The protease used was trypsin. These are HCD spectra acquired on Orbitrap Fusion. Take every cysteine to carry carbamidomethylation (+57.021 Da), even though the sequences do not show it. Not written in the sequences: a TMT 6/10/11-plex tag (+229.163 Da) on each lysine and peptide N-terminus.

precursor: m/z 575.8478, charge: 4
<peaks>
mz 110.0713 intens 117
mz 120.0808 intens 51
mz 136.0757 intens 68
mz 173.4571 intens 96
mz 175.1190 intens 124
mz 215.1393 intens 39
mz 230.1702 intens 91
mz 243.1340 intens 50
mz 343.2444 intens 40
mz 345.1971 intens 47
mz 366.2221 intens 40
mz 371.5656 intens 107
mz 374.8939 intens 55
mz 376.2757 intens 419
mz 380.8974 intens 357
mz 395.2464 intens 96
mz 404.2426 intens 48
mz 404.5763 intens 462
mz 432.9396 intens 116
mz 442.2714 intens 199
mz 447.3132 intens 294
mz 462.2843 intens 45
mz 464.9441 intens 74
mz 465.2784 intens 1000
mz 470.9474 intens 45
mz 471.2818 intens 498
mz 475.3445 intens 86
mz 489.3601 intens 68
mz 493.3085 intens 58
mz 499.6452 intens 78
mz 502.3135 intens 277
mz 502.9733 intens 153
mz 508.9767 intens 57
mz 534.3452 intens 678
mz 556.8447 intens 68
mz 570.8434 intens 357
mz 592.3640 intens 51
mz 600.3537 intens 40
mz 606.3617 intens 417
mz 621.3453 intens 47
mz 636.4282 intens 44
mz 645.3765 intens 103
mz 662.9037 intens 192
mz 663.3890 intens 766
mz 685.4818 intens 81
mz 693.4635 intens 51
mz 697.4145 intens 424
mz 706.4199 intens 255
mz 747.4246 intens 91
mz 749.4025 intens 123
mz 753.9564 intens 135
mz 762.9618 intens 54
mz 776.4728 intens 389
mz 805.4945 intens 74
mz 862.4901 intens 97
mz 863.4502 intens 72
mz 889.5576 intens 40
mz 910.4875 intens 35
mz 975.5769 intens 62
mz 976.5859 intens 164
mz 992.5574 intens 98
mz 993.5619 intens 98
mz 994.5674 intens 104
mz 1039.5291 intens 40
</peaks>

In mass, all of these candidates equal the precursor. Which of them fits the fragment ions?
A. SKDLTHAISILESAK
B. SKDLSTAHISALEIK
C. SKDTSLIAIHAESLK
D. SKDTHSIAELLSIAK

Result: A, SKDLTHAISILESAK.

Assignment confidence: confident, 99%
Peak annotations:
- 376.2757: y(1)
- 447.3132: y(2)
- 534.3452: y(3)
- 663.3890: y(4)
- 776.4728: y(5)
- 889.5576: y(6)
- 976.5859: y(7)
- 395.2464: b(3)^2
- 502.3135: b(5)^2
- 570.8434: b(6)^2
- 380.8974: b(6)^3
- 606.3617: b(7)^2
- 404.5763: b(7)^3
- 662.9037: b(8)^2
- 442.2714: b(8)^3
- 706.4199: b(9)^2
- 471.2818: b(9)^3
- 762.9618: b(10)^2
- 508.9767: b(10)^3
- 645.3765: y(4)-H2O
- 493.3085: b(5)-H2O^2
- 697.4145: b(9)-H2O^2
- 753.9564: b(10)-H2O^2
- 215.1393: int LT
- 243.1340: int LE
- 110.0713: immonium H
- 230.1702: whole tag